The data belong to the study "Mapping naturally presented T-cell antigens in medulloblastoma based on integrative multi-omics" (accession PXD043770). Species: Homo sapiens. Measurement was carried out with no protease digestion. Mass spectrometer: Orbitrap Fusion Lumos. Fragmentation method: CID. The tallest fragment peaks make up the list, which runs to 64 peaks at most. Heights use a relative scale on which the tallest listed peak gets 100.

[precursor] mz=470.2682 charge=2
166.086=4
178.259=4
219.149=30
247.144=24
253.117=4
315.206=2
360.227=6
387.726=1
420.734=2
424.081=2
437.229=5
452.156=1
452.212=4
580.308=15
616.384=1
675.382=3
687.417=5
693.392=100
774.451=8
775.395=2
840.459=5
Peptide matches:
- VFKLAQAY, probability 0.80
- VFLKAQAY, probability 0.20
Observed mass: 938.522 Da
What each peak is (first sequence): 693.39 (y6+), 219.15 (a2+), 247.14 (b2+), 840.46 (y7+), 687.42 (b6+), 452.21 (y4+), 253.12 (y2+), 420.73 (y7++)